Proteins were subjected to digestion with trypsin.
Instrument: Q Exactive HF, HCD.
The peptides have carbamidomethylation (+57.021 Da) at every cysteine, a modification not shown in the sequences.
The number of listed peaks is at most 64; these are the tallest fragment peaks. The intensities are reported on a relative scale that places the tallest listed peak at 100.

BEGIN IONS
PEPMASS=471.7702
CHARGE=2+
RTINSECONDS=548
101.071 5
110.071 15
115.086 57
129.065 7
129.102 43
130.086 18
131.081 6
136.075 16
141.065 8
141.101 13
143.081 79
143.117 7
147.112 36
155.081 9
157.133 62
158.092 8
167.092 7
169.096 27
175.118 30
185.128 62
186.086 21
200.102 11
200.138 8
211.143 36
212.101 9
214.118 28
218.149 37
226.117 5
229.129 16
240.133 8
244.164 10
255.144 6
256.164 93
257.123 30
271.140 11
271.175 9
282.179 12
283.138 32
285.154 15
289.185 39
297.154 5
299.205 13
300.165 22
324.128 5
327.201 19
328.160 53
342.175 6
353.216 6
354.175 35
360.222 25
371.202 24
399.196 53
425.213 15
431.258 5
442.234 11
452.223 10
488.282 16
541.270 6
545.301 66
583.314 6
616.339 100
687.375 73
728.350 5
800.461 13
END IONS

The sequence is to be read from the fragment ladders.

The precursor at m/z 471.7702 with charge 2+ has a neutral mass of 941.526 Da.

Starting from water plus a proton (19.018), the y series reads from the C-terminus:
y1 147.112: +128.094 = K
y2 218.149: +71.037 = A
y3 289.185: +71.036 = A
y4 360.222: +71.037 = A
y5 431.258: +71.036 = A
y6 488.282: +57.024 = G
y7 545.301: +57.019 = G
y8 616.339: +71.038 = A
y9 687.375: +71.036 = A
y10 800.461: +113.086 = L/I
End of the y ladder to MH+: 142.07 = a gap consistent with A + A

Stepping through the b ions from the N-terminus, beginning from a proton (1.007):
b2 143.081: +142.074 = a gap consistent with A + A
b3 256.164: +113.083 = L/I
b4 327.201: +71.037 = A
b? 583.314: +256.113 = a gap consistent with Q + Q

Sequence with mass gaps: (142.074 Da)LAAGGAAAAK. L = Leu or Ile.

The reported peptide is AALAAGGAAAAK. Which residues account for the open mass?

142.074 = AA (calculated 142.074)
Calculated mass 941.529 Da; observed 941.526 Da.

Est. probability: 99%
Peak identities:
616.34,y8
256.16,b3
143.08,b2
687.38,y9
545.30,y7
185.13,internal AL
157.13,internal AL-28
115.09,a2
129.10,y1-18
289.19,y3
218.15,y2
147.11,y1
257.12,internal AAGG
214.12,internal AAA
360.22,y4
186.09,internal AGG
327.20,b4
130.09,y1-17
488.28,y6
285.15,internal AAAA
299.21,a4
800.46,y10
271.14,internal GAAA
200.10,internal AAG
271.18,y3-18
200.14,y2-18
129.07,internal AG
583.31,b8
101.07,internal AG-28
431.26,y5